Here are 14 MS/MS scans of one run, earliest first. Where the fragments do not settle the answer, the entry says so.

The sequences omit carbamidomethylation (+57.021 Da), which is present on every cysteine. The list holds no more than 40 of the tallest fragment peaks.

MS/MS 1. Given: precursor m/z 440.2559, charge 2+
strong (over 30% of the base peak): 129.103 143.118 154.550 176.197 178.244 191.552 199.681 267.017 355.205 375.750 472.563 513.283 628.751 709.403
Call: GIPVTQHK, 0.60
Ion assignments: 513.283 = y4 | 709.403 = y6 +PV | 355.205 = y6^2 | 129.103 = y1-H2O | 143.118 = a2

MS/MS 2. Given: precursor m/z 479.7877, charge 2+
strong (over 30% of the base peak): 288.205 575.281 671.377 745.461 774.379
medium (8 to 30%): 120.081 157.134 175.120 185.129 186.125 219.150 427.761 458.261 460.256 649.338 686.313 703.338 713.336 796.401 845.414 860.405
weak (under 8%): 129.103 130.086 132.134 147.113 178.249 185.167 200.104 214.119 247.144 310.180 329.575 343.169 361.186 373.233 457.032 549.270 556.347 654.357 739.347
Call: unassigned

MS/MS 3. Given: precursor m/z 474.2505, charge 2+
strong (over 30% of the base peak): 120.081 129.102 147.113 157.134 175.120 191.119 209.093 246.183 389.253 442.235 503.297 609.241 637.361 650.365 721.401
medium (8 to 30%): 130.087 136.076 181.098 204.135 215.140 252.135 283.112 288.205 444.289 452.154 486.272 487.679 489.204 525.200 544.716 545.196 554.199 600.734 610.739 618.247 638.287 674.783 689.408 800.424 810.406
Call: EPAFNTLR, 0.98
Ion assignments: 175.120 = y1 +R | 288.205 = y2 +L | 389.253 = y3 +T | 503.297 = y4 +N | 650.365 = y5 +F | 721.401 = y6 +A | 486.272 = y4-NH3 | 209.093 = b2-H2O | 120.081 = Imm-F

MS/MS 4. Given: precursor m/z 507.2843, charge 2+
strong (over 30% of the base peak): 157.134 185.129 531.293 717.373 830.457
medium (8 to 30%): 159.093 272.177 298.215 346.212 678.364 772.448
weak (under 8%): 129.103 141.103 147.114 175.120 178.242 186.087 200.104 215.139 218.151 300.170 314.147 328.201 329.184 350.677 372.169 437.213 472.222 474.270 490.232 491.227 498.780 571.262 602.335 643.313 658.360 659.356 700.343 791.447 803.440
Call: unidentified

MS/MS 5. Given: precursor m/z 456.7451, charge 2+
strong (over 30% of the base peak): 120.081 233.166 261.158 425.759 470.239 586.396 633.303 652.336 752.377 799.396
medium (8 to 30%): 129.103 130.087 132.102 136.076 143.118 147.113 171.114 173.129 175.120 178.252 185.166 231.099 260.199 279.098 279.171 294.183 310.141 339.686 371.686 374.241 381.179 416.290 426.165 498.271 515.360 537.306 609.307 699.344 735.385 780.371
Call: LFDYLNK, 0.95
Ion assignments: 147.113 = y1 +K | 374.241 = y3 +LN | 537.306 = y4 +Y | 799.396 = y6 +FD | 261.158 = b2 +LF | 652.336 = b5 +DYL | 129.103 = y1-H2O | 130.087 = y1-NH3 | 233.166 = a2 | 426.165 = internal FDY | 120.081 = Imm-F | 136.076 = Imm-Y

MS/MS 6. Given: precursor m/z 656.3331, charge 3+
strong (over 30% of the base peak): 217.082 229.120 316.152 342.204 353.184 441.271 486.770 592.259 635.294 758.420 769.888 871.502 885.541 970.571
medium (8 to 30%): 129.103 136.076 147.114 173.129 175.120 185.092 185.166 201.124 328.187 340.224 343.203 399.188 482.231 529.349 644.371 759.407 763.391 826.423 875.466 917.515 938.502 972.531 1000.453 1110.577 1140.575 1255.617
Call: TDVLPSVDTYLKPMMEK, 0.99
Ion assignments: 147.114 = y1 +K | 635.294 = y5 | 763.391 = y6 +K | 1140.575 = y9 +TYL | 1255.617 = y10 +D | 769.888 = y13^2 +PSV | 826.423 = y14^2 +L | 217.082 = b2 +TD | 316.152 = b3 +V | 129.103 = y1-H2O | 328.187 = internal DVL | 399.188 = internal PSVD | 136.076 = Imm-Y

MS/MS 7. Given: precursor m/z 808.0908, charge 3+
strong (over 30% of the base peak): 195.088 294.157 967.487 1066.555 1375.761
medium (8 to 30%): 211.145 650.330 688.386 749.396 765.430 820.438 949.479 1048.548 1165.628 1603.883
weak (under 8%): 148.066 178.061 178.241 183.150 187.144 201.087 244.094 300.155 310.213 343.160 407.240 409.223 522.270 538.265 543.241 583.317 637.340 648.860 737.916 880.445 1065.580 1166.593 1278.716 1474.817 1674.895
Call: no confident match
Part of the spectrum fits: GHVIDQVAEVPLVVSDKVESFR/3 at m/z 808.44, with 195.088 = b2 | 294.157 = b3 | 407.240 = b4 | 522.270 = b5 | 538.265 = y4 | 650.330 = b6 | 749.396 = b7 | 765.430 = y6 | 949.479 = b9 | 967.487 = y8 | 1048.548 = b10 | 1066.555 = y9 | 1165.628 = y10 | 1375.761 = y12 | 1474.817 = y13

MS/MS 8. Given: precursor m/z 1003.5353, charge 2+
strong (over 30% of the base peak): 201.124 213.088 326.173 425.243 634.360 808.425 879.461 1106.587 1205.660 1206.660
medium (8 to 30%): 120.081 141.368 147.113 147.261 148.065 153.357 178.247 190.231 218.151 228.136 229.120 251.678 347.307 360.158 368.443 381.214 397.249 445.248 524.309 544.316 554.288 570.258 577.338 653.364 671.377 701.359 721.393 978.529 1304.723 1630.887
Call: unassigned
Part of the spectrum fits: EVFPDLVVGAVASSGPVYAK/2 at m/z 1003.04, with 147.113 = y1 | 218.151 = y2 | 229.120 = b2 | 381.214 = y3 | 577.338 = y5 | 634.360 = y6 | 808.425 = y8 | 879.461 = y9 | 978.529 = y10 | 1106.587 = y12 | 1205.660 = y13 | 1304.723 = y14

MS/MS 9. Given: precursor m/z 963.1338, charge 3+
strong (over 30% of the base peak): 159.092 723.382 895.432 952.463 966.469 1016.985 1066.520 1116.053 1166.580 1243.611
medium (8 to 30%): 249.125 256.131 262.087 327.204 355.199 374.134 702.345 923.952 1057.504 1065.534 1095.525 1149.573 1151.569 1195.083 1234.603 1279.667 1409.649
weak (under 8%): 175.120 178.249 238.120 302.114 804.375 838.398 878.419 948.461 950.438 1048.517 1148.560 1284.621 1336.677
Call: no peptide assigned

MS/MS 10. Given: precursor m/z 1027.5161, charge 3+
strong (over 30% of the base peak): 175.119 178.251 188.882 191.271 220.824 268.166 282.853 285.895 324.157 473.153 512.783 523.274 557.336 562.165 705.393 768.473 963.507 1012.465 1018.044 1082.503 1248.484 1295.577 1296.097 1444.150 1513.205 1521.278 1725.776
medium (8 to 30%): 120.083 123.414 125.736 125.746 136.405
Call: unidentified

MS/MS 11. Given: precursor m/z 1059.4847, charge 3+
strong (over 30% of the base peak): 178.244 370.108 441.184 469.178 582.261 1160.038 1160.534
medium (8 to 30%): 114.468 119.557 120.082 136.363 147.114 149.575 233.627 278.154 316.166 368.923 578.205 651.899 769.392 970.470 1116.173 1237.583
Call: not identified

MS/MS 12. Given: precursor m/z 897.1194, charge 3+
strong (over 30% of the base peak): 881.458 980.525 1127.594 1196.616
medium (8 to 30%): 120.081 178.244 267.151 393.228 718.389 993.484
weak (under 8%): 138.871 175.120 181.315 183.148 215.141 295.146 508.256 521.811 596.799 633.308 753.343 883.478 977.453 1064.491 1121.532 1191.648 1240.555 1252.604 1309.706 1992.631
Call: unknown

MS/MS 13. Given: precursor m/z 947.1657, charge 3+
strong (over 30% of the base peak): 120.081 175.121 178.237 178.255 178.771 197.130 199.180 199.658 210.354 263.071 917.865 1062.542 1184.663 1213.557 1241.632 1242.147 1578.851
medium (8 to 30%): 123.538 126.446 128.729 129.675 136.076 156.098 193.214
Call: no reliable match

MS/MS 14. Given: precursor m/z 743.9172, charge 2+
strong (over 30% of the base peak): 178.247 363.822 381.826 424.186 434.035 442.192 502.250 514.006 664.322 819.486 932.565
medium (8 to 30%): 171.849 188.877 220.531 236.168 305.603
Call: unidentified

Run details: In terms of species, the sample is from Caenorhabditis elegans. Experimental condition: material: whole body; genotype: wild type; treatment: Pseudomonas lurida MYb11; time: 12 h post L4 (young adult); medium: peptone-free medium plates. Enzyme: trypsin. Spectra were acquired by HCD fragmentation; the instrument was Orbitrap Fusion Lumos.